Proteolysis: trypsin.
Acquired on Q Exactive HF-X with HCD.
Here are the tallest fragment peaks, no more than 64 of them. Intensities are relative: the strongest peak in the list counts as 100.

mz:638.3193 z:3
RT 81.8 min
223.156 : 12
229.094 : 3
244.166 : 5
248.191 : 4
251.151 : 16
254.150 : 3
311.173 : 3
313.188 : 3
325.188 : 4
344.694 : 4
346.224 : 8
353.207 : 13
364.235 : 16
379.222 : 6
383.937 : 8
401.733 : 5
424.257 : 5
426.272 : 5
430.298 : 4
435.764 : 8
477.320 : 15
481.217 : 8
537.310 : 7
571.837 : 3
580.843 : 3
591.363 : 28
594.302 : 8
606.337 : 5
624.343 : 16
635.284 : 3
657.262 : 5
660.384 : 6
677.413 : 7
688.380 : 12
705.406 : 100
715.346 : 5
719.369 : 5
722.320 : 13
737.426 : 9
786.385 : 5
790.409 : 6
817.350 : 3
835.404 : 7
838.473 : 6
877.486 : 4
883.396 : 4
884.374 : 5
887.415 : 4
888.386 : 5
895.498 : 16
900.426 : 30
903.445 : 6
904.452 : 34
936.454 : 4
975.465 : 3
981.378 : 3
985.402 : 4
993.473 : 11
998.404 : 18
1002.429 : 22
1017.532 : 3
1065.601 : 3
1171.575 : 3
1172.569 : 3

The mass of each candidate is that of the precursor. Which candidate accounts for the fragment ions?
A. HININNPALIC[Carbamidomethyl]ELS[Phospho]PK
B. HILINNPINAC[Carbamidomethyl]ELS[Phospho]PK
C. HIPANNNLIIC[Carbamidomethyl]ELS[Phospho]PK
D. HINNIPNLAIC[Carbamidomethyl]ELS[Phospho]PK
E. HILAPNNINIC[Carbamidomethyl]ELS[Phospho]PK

B, which is HILINNPINAC[Carbamidomethyl]ELS[Phospho]PK.

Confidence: very strong
What each peak is: 705.41 -> b6+ | 900.43 -> y8-H3PO4+ | 591.36 -> b5+ | 998.40 -> y8+ | 251.15 -> b2+ | 364.24 -> b3+ | 477.32 -> b4+ | 353.21 -> b6++ | 223.16 -> a2+ | 688.38 -> b6-NH3+ | 346.22 -> b3-H2O+ | 677.41 -> a6+ | 244.17 -> y2+ | 786.39 -> y7-H3PO4+ | 715.35 -> y6-H3PO4+ | 401.73 -> b7++ | 426.27 -> y4-H3PO4+ | 325.19 -> internal-NPI | 344.69 -> b6-NH3++ | 313.19 -> y3-H3PO4+ | 229.09 -> internal-NN | 635.28 -> y5-H2O+ | 981.38 -> y8-NH3+